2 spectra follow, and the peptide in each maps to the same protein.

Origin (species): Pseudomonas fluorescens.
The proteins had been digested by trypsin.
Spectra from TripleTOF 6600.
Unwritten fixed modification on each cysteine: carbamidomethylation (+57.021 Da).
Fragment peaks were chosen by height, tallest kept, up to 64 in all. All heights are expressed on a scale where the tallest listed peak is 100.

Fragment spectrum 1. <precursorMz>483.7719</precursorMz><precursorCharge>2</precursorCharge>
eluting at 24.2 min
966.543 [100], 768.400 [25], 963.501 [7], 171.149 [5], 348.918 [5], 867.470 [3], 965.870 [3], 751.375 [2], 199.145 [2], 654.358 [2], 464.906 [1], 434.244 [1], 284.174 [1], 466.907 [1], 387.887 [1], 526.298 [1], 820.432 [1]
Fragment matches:
284.174	y2 +HK
526.298	y4 +EL
654.358	y5 +Q
768.400	y6 +N
867.470	y7 +V
199.145	b2 +VV
820.432	b7
751.375	y6-17
171.149	a2
966.543	p
Ranking:
#1 VVNQELHK - 0.99

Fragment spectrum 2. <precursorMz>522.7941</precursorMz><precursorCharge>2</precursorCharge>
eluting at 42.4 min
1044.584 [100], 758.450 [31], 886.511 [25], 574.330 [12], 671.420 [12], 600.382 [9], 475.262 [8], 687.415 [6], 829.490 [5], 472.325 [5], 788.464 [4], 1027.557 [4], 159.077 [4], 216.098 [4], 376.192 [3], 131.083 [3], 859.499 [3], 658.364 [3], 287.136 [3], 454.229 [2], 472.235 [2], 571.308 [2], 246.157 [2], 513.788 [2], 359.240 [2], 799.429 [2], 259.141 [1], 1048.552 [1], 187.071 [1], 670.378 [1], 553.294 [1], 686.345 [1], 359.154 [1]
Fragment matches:
246.157	y2 +AR
359.240	y3 +I
472.325	y4 +L
600.382	y5 +Q
671.420	y6 +A
758.450	y7 +S
829.490	y8 +A
886.511	y9 +G
159.077	b2 +SA
216.098	b3 +G
287.136	b4 +A
686.345	b8
799.429	b9 +I
131.083	a2
259.141	a4
513.788	p-18^2
1044.584	p
Ranking:
#1 SAGASAQLIAR - 0.99

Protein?
Large ribosomal subunit protein uL2 (rplB, Q3K5Z1).

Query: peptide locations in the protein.
VVNQELHK (19-26), SAGASAQLIAR (158-168).

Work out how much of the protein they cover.
Of the 274 residues in the protein, the peptides cover 19, or 7%.